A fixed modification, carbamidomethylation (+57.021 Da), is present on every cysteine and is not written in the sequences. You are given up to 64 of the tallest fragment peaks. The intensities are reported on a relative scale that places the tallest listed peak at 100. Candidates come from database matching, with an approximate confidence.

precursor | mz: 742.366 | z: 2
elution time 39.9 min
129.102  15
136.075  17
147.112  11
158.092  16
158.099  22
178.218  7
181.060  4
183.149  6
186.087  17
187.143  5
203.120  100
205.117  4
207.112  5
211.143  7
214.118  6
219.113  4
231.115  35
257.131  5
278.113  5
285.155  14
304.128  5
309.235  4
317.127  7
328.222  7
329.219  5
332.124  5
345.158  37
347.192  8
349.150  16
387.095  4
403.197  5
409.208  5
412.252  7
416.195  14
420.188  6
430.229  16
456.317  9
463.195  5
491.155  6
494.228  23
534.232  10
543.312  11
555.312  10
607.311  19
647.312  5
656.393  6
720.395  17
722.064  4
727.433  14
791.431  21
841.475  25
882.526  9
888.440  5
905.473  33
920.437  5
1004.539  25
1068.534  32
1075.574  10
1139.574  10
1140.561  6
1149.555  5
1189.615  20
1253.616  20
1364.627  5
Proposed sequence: MVNAYNALLM(ox)AEK, 0.99
PTMs: oxidation on M10
Chemical formula: C64H106N16O20S2
Calculated mass: 1482.7211 Da
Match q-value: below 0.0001
Residues the ladder does not order: M1-V2, A11-E12
Interpreted peaks: 129.102 -> y1-H2O; 136.075 -> imm(Y); 147.112 -> y1; 158.092 -> NA-CO internal; 186.087 -> NA internal; 203.120 -> a2; 214.118 -> VN internal; 231.115 -> b2; 278.113 -> YN internal; 285.155 -> VNA internal; 345.158 -> b3; 347.192 -> y3; 349.150 -> NAY internal; 412.252 -> NALL internal; 416.195 -> b4; 420.188 -> AYNA internal; 430.229 -> y4-CH4SO; 463.195 -> NAYN internal; 494.228 -> y4; 543.312 -> y5-CH4SO; 607.311 -> y5; 656.393 -> y6-CH4SO; 720.395 -> y6; 727.433 -> y7-CH4SO; 791.431 -> y7; 841.475 -> y8-CH4SO; 888.440 -> y8-NH3; 905.473 -> y8; 1004.539 -> y9-CH4SO; 1068.534 -> y9; 1075.574 -> y10-CH4SO; 1139.574 -> y10; 1189.615 -> y11-CH4SO; 1253.616 -> y11

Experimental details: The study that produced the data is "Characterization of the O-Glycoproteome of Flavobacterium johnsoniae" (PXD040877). The sample was sourced from Flavobacterium johnsoniae UW101. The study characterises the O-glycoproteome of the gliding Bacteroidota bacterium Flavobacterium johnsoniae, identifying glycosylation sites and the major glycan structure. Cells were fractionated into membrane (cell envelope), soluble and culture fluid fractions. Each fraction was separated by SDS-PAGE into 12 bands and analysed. Proteins were digested with trypsin. MS/MS acquired on Orbitrap Fusion Lumos.